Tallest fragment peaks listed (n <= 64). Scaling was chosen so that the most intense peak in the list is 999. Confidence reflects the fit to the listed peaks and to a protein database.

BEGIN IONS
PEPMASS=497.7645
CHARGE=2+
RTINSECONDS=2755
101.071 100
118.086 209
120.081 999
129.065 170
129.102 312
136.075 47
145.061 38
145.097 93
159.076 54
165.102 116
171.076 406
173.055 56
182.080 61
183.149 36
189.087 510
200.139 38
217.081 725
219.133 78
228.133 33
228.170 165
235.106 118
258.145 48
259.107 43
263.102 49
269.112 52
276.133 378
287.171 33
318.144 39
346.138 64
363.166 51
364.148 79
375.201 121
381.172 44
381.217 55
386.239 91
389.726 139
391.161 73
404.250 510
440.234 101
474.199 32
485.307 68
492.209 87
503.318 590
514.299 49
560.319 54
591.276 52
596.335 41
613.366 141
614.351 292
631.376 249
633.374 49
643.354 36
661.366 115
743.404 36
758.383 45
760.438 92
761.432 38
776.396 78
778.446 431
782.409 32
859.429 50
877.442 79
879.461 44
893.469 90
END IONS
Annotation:
101.071	imm(Q)
118.086	y1
120.081	imm(F)
159.076	int(GT)
189.087	a2
200.139	int(QV-CO)
217.081	b2
219.133	y2
228.133	int(QV)
228.170	int(VK)
235.106	int(DF-CO)
258.145	y3-H2O
263.102	int(DF)
276.133	int(FQ)
287.171	int(KGT)
346.138	b3-H2O
364.148	b3
375.201	int(FQV)
381.217	y7-NH3++
386.239	y4-H2O
389.726	y7++
391.161	int(DFQ)
404.250	y4
474.199	b4-H2O
485.307	y5-H2O
492.209	b4
503.318	y5
591.276	b5
613.366	y6-H2O
614.351	y6-NH3
631.376	y6
758.383	b7-H2O
760.438	y7-H2O
776.396	b7
778.446	y7
859.429	b8-H2O
877.442	b8
893.469	y8
Peptide candidates:
  TDFQVKGTV	near certain, 99%
PTMs: none
Chemical formula: C44H71N11O15
Matched intensity: 77%
Cleavages seen: 7 of 8
Source protein: Numb-like protein (NUMBL, Q9Y6R0)
Protein positions: 338-346
Observed mass: 993.514 Da
Stretches of unproven order: K6-G7

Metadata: Sample species: Homo sapiens. Experimental condition: strain: HCC1143; material: cells; extract: HLA class I bound peptides (immunoprecipitation); method: Q Exactive. The spectra were recorded with HCD fragmentation.